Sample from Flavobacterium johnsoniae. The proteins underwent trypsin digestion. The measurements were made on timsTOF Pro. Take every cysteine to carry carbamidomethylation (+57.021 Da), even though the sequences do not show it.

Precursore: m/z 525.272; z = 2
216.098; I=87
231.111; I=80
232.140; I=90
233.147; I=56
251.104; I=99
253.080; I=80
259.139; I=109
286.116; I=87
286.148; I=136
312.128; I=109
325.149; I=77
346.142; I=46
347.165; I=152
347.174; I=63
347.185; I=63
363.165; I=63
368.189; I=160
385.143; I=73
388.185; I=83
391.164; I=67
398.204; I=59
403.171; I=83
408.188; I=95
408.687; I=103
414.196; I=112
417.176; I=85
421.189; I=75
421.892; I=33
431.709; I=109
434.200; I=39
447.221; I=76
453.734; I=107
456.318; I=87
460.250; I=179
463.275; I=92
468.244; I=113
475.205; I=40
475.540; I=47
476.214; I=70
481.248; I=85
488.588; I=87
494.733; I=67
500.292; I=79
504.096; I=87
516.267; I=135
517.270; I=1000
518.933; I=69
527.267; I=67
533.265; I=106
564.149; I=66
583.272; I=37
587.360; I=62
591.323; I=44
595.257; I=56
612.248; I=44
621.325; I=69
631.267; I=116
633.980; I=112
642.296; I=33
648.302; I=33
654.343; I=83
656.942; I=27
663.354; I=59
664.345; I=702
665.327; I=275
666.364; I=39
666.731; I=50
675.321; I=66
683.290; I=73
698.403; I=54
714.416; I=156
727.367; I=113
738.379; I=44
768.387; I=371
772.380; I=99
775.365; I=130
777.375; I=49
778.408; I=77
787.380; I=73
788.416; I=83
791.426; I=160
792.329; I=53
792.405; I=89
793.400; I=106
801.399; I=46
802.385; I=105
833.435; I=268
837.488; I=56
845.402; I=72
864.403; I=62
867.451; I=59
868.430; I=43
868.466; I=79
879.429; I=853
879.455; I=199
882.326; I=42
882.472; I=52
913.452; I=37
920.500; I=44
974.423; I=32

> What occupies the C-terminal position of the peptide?
That is arginine (R).

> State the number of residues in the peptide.
The peptide is 10 residues long.

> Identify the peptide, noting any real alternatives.
1. AVSQFGLN(deam)GR	98%

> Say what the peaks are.
232.140: y2
259.139: y5++
347.165: y3
363.165: internal SQF
368.189: b4-H2O
388.185: y7-NH3++
431.709: y8-NH3++
460.250: y4
516.267: parent-H2O++
517.270: y5
533.265: b5
664.345: y6
775.365: y7-NH3
792.405: y7
879.429: y8

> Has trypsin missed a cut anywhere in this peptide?
None.